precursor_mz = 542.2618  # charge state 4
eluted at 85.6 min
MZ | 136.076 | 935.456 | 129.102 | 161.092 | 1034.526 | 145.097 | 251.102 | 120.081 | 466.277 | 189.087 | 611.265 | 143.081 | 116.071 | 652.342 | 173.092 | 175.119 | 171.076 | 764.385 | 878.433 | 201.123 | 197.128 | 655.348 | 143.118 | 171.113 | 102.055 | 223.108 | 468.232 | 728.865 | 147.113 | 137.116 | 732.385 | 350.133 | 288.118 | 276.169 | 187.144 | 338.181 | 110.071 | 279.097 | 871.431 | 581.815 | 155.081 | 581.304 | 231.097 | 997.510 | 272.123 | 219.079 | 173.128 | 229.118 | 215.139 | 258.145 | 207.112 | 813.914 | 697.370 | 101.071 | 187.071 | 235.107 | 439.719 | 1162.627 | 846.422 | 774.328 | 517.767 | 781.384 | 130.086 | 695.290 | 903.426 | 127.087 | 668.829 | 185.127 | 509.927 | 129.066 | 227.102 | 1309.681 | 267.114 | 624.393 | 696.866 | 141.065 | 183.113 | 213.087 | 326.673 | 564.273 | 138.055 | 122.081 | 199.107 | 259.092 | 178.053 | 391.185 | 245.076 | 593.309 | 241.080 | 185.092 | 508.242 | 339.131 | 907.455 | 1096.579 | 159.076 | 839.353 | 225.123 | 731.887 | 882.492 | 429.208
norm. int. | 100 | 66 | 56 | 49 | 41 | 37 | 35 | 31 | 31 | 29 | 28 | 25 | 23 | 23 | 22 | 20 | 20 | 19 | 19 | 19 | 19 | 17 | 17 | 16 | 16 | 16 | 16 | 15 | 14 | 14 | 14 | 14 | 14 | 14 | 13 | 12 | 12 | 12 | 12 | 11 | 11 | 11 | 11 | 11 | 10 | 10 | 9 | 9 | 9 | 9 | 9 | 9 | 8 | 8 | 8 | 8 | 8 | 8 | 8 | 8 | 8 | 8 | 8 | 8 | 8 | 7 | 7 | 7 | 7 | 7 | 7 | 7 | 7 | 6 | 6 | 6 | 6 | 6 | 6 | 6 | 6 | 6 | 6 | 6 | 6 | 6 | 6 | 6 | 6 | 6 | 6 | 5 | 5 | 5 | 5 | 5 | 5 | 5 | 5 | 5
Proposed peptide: TSTADYAM[Oxidation]FKVGPEADKYR (99%)
Modifications: oxidation on M8
Calculated mass: 2165.0099 Da
Precursor mass error: +3.8 ppm
Bond coverage: 16 of 18
From protein: Fibrinogen gamma chain (FGG, P02679)
Position in protein: 283-301
Neutral mass: 2165.018 Da
Peak labels: 102.055 imm(E), 120.081 imm(F), 127.087 int GP-CO, 136.076 imm(Y), 145.097 int TA-CO, 155.081 int GP, 159.076 int AD-CO, 161.092 a2, 171.076 b2-H2O, 173.092 int TA, 175.119 y1, 187.071 int AD, 189.087 b2, 199.107 int PE-CO, 207.112 int YA-CO, 219.079 int AM[Oxidation], 227.102 int PE, 235.107 int YA, 251.102 int DY-CO, 272.123 b3-H2O, 276.169 int FK, 279.097 int DY, 288.118 int TAD, 326.673 y5^2+, 338.181 y2, 350.133 int ADY, 439.719 y7^2+, 466.277 y3, 468.232 y8^2+, 509.927 y13^3+, 517.767 y9^2+, 564.273 y14^3+, 581.304 y4, 581.815 y10^2+, 652.342 y5, 655.348 y11^2+, 696.866 y12-CH4SO^2+, 697.370 y12-CH4SO^2+ isotope, 728.865 y12^2+, 732.385 y13-CH4SO^2+, 764.385 y13^2+, 781.384 y6, 871.431 y15-CH4SO^2+, 878.433 y7, 903.426 y15^2+, 935.456 y8, 1034.526 y9, 1162.627 y10, 1309.681 y11

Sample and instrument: Origin (species): Homo sapiens. Sample details: material: breast tumour tissue (FFPE) spiked with super-SILAC mix. Peptides were produced with trypsin as the protease. The fragments were produced by HCD.